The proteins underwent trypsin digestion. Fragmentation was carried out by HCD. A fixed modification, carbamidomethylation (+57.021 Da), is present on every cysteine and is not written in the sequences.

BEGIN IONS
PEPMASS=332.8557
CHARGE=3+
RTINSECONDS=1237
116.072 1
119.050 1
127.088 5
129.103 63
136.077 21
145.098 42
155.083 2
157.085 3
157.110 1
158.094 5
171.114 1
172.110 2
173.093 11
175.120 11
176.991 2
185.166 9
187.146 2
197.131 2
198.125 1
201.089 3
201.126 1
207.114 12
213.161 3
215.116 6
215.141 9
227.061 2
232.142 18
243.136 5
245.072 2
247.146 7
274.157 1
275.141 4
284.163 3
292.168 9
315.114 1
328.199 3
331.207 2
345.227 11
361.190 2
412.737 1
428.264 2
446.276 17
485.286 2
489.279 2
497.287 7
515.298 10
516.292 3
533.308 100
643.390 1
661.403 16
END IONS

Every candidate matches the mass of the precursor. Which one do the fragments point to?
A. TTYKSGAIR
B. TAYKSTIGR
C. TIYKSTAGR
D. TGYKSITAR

B - TAYKSTIGR. Matched b and y fragment ions: 1 for A, 9 for B, 3 for C and 1 for D.

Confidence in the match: 0.99
Identified fragments:
m/z 136.08: immonium Y
m/z 145.10: a2
m/z 155.08: b2-H2O
m/z 157.11: y1-H2O
m/z 158.09: y1-NH3
m/z 171.11: int IG
m/z 173.09: b2
m/z 175.12: y1
m/z 187.15: int TI-CO
m/z 197.13: int TI-H2O
m/z 215.12: y2-NH3
m/z 215.14: int TI
m/z 232.14: y2
m/z 292.17: int YK
m/z 328.20: y3-NH3
m/z 331.21: y6++
m/z 345.23: y3
m/z 412.74: y7++
m/z 428.26: y4-H2O
m/z 446.28: y4
m/z 515.30: y5-H2O
m/z 533.31: y5
m/z 643.39: y6-H2O
m/z 661.40: y6